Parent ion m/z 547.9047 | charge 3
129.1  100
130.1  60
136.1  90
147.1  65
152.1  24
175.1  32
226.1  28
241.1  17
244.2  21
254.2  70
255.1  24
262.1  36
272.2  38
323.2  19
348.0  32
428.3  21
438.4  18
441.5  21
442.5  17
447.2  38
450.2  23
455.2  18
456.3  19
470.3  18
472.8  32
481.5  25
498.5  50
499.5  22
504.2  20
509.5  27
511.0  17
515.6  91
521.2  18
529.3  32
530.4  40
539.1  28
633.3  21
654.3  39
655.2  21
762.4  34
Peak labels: 129.1 = a1 or y1-18; 147.1 = y1; 226.1 = a2; 244.2 = y2-18; 254.2 = b2; 262.1 = y2; 323.2 = b3-18; 456.3 = b8-98^2; 470.3 = b4; 504.2 = y4; 515.6 = parent-98^3; 539.1 = b5-98; 633.3 = y5; 654.3 = b6-98; 655.2 = b6-98 isotope; 762.4 = y6
Interpretation: RPSES(ph)DKEEELDK [0.85] or RPS(ph)ESDKEEELDK [0.15]
The doubt is over which residue is modified.
Modifications: phosphorylation on S5
Calculated mass: 1640.6931 Da
Precursor mass error: -0.5 ppm
Explained intensity: 46%
Bond coverage: 7 of 12
Organism: Mus musculus
Order not fixed by the main ion series: R1-P2, S3-E4, S5-K7, E10-L11

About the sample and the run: Origin (species): Mus musculus. Which instrument? Orbitrap Fusion Lumos. Low-resolution MS/MS; allow 0.5 m/z on fragment masses.